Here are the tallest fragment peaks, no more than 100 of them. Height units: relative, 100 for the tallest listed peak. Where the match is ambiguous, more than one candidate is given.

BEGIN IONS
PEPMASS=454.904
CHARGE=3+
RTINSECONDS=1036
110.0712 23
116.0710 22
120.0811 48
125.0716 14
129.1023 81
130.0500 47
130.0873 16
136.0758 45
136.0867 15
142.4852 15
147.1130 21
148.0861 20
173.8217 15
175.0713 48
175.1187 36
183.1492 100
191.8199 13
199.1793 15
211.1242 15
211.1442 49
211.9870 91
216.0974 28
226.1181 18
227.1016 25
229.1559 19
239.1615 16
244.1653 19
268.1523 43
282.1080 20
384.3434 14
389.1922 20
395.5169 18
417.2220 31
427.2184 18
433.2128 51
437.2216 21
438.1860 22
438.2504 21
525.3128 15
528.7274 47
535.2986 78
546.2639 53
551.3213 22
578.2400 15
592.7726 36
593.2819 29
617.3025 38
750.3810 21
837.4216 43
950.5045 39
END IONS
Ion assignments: {"129.1023": "y1-18", "535.2986": "y4", "837.4216": "y7", "268.1523": "y4^2", "227.1016": "b2", "750.3810": "y6", "147.1130": "y1", "427.2184": "b4", "130.0873": "y1-17"}
Peptide call: EPISVSSQQM(+15.99)LK, 99%
PTMs: oxidation on M10
Formula: C57H99N15O21S
Intensity explained: 22%
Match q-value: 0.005
Protein match: Carbonic anhydrase 2 (CA2, P00921)
Residues: 213-224
Protein's organism: Bos taurus
Measured neutral mass: 1361.690 Da
Order not fixed by the main ion series: E1-P2, I3-S4, S7-Q8, Q9-L11

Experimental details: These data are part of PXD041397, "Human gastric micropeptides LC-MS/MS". Sampled organism(s): Homo sapiens. Enzyme: trypsin. The mass spectrometer was Orbitrap Fusion Lumos.